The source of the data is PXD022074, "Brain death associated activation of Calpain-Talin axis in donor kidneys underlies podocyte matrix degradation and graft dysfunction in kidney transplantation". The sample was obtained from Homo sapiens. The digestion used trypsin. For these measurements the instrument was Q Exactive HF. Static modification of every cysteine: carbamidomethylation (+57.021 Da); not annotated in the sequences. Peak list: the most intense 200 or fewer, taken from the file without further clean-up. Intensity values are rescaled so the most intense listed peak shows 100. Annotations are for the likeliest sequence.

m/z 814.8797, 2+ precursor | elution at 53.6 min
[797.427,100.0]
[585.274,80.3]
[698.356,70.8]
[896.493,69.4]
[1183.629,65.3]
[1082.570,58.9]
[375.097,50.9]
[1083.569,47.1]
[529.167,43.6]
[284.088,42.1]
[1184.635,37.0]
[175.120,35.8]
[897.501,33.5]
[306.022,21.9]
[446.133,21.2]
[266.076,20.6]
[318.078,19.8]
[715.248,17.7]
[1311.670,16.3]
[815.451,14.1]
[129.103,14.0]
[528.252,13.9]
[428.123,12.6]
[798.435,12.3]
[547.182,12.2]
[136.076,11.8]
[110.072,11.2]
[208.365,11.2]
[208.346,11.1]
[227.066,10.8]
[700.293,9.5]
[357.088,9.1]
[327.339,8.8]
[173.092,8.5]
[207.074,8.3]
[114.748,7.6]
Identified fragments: immonium H at 110.072 | internal-AT at 173.092 | y1 at 175.120 | b2 at 318.078 | b3-H2O at 357.088 | b3 at 375.097 | b4-H2O at 428.123 | b4 at 446.133 | y4 at 528.252 | b5-H2O at 529.167 | b5 at 547.182 | y5 at 585.274 | y6 at 698.356 | b6-H2O at 715.248 | y7 at 797.427 | y7 13C at 798.435 | y8 at 896.493 | y8 13C at 897.501 | y9 at 1082.570 | y9 13C at 1083.569 | y10 at 1183.629 | y10 13C at 1184.635 | y12 at 1311.670
Call: [Acetyl]-DCGATWVVLGHSER 0.90
Mods: acetylation on the N-terminus; Elemental formula: C69H105N21O23S; Calculated monoisotopic mass: 1627.7413 Da; Matched intensity: 82%; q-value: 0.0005; Source protein: Triosephosphate isomerase (TPI1, P60174); Taxon: Homo sapiens; Measured neutral mass: 1627.745 Da; Order not fixed by the main ion series: D1-C2, H11-E13